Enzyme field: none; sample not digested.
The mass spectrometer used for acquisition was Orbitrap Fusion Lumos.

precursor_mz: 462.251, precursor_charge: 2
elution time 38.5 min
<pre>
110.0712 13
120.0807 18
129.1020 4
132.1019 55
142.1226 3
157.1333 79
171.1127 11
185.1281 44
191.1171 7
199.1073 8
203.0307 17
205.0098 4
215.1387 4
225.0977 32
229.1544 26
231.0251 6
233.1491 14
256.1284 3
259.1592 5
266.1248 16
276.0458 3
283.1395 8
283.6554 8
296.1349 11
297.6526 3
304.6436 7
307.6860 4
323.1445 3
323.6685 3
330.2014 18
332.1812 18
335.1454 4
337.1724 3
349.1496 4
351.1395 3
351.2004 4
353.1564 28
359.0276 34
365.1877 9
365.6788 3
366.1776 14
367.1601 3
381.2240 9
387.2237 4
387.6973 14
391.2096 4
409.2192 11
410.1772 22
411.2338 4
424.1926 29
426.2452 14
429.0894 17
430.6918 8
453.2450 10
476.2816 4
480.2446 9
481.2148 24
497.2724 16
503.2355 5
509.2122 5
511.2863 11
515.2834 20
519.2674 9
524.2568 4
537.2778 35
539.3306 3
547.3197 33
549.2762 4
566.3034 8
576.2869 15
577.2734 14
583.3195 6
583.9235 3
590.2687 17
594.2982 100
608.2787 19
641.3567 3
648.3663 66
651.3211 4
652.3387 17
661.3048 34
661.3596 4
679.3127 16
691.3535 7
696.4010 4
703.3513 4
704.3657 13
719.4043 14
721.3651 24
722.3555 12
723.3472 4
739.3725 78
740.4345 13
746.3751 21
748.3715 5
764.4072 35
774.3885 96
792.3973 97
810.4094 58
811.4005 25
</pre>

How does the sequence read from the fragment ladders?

The 2+ precursor ion, m/z 462.251, has neutral mass 922.487 Da.

y series read C-terminus first; origin at water plus a proton (19.018):
y1 132.1019: +113.0841 = L/I
y2 233.1491: +101.0472 = T
y3 330.2014: +97.0523 = P
y4 387.2237: +57.0223 = G
y5 515.2834: +128.0597 = Q
y6 652.3387: +137.0553 = H
y7 739.3725: +87.0338 = S
y8 810.4094: +71.0369 = A
MH+ minus the last y ion: 113.09 = L/I

The b series goes from the N-terminus, and its starting value is a proton (1.007):
b2 185.1281: +184.1208 = a gap (could be A + L/I, in either order)
b4 409.2192: +224.0911 = a gap (could be H + S, in either order)
b5 537.2778: +128.0586 = Q
b6 594.2982: +57.0204 = G
b7 691.3535: +97.0553 = P
b8 792.3973: +101.0438 = T
Remainder from the last b ion to MH+ minus water: 113.09 = L/I

The match is the peptide LASHQGPTL. Its calculated mass is 922.487 Da. The mass differences alone cannot distinguish L from I.

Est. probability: 99%
Identified fragments:
110.0712	H immonium
132.1019	y1
157.1333	a2
171.1127	internal-PT-28
185.1281	b2
199.1073	internal-PT
215.1387	y2-18
225.0977	internal-SH
233.1491	y2
256.1284	internal-GPT
266.1248	internal-HQ
283.1395	internal-QGP
296.1349	internal-ASH
297.6526	b6(2+)
323.1445	internal-HQG
330.2014	y3
335.1454	internal-SHQ-18
337.1724	b7-18(2+)
353.1564	internal-SHQ
381.2240	a4
387.2237	y4
387.6973	b8-18(2+)
391.2096	b4-18
409.2192	b4
410.1772	internal-SHQG
424.1926	internal-ASHQ
453.2450	prec-18(2+)
497.2724	y5-18
515.2834	y5
519.2674	b5-18
537.2778	b5
566.3034	a6
576.2869	b6-18
577.2734	b6-17
594.2982	b6
652.3387	y6
691.3535	b7
721.3651	y7-18
739.3725	y7
764.4072	a8
774.3885	b8-18
792.3973	b8
810.4094	y8